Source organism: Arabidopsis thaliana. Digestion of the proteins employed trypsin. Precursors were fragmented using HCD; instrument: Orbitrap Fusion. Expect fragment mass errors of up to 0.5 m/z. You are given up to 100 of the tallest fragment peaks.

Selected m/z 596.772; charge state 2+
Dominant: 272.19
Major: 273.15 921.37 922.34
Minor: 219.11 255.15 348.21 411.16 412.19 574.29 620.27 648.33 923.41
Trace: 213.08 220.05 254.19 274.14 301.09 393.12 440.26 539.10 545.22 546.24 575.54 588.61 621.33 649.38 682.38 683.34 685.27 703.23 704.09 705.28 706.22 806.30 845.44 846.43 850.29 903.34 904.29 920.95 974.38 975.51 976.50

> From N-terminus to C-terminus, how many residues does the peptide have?
It contains 10 residues.

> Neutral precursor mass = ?
In daltons, 1191.529, from (m/z − 1.00728) × 2.

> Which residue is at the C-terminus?
R, that is, arginine.

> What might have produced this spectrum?
AFEYHGTDPR, probability 99%

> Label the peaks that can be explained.
219.11 -> b2; 254.19 -> y2-H2O; 255.15 -> y2-NH3; 272.19 -> y2; 348.21 -> b3; 545.22 -> y5; 546.24 -> y5 M+1; 620.27 -> a5; 648.33 -> b5; 682.38 -> y6; 683.34 -> y6 M+1; 705.28 -> b6; 706.22 -> b6 M+1; 845.44 -> y7; 846.43 -> y7 M+1; 903.34 -> b8-H2O; 921.37 -> b8

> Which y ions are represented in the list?
y2, y5, y6 and y7.

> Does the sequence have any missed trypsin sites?
No.